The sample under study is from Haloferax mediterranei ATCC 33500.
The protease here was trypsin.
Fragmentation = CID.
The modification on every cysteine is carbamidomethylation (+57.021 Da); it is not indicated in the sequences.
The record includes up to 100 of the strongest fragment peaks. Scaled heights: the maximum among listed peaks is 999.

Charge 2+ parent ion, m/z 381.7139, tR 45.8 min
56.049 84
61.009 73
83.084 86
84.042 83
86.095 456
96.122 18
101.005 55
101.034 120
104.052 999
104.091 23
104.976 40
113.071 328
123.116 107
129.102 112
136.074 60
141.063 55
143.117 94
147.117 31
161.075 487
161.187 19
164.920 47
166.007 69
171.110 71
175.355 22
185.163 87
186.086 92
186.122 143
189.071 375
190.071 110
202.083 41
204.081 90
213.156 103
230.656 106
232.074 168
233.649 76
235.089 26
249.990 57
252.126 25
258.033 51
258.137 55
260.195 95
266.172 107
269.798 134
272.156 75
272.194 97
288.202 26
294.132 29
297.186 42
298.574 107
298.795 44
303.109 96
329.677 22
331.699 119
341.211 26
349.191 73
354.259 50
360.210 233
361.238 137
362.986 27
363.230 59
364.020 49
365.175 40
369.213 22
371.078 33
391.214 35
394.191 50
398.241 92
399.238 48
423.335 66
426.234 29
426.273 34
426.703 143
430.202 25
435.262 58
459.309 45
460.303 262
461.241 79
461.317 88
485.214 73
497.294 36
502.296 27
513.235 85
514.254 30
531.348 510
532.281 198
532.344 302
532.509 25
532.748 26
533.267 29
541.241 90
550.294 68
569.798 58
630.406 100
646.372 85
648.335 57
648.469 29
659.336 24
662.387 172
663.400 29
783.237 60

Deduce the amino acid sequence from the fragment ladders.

The precursor appears at m/z 381.7139 with charge 2+; its neutral mass is 761.413 Da.

The y ladder begins at 19.018 (water plus a proton) and is read from the C-terminus:
y2 260.195: +241.177 = a gap that fits K + L/I (order open)
y3 361.238: +101.043 = T
y4 460.303: +99.065 = V
y5 531.348: +71.045 = A
y6 662.387: +131.039 = M
From the last y ion up to MH+: 100.03 = G with the terminal +43.01

b-ion ladder, read starting at the N-terminus, from a single proton (1.007):
b1 101.034: +100.027 = G with the terminal +43.01
b2 232.074: +131.040 = M
b3 303.109: +71.035 = A

Reading, N- to C-terminus: [Carbamyl]-GMAVT<241.177> (unresolved stretches are given as masses).

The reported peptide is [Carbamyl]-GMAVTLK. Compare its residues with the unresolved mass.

LK weighs 241.179, for the gap of 241.177.
The peptide's calculated mass is 761.411 Da.

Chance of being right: 85%
Interpreted peaks: 86.095 = Imm-L/I | 101.034 = b1+ | 104.052 = Imm-M | 129.102 = y1-H2O+ | 204.081 = a2+ | 230.656 = y4++ | 232.074 = b2+ | 260.195 = y2+ | 266.172 = y5++ | 272.156 = int AVT | 303.109 = b3+ | 331.699 = y6++ | 361.238 = y3+ | 460.303 = y4+ | 485.214 = b5-H2O+ | 531.348 = y5+ | 662.387 = y6+